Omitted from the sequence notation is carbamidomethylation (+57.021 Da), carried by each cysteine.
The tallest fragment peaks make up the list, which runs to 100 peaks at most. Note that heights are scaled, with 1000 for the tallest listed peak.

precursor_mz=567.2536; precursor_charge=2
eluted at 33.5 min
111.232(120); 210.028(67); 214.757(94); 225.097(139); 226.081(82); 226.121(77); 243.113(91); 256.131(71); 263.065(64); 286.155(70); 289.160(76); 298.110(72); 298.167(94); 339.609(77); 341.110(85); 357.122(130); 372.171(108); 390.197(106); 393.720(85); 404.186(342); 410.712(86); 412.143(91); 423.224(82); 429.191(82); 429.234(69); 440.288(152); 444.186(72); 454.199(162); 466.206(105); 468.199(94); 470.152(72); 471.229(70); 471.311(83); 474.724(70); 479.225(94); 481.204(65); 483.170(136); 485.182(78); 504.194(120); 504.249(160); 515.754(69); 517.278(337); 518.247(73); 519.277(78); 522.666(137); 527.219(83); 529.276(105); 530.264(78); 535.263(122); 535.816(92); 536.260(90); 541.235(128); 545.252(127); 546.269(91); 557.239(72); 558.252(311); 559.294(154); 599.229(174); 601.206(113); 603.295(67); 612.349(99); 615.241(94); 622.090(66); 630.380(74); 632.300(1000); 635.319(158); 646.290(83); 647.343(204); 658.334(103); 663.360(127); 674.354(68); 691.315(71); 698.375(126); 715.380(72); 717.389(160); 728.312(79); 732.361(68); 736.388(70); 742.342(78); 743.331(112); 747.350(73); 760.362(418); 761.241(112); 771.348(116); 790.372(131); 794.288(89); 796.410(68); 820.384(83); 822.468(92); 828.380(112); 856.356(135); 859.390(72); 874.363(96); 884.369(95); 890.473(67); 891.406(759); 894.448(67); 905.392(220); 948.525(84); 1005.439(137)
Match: QNMQDLDNR
Estimated confidence: 99%
Modifications: none
Molecular formula: C43H72N16O18S
Mass error: -0.4 ppm
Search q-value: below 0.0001
Protein match: Protein yop1 (yop1, Q9UU91)
Location: 9-17
Organism: Schizosaccharomyces pombe
Neutral mass: 1132.493 Da
Residues the ladder does not order: N8-R9
Annotation:
225.097	b2-H2O
226.081	b2-NH3
243.113	b2
289.160	y2
357.122	b3-NH3
372.171	y6-NH3++
404.186	y3
485.182	b4-NH3
517.278	y4
558.252	p-H2O++
599.229	b5-H2O
632.300	y5
742.342	y6-H2O
743.331	y6-NH3
760.362	y6
874.363	y7-NH3
891.406	y7
1005.439	y8

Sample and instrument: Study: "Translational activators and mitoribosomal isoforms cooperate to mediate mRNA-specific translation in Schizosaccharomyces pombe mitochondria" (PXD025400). Taxonomy: Schizosaccharomyces pombe 927. Sample conditions: material: mitochondria; extract: anti-cMyc immunoprecipitate. Peptides were produced with trypsin as the protease. Spectrometer: timsTOF Pro.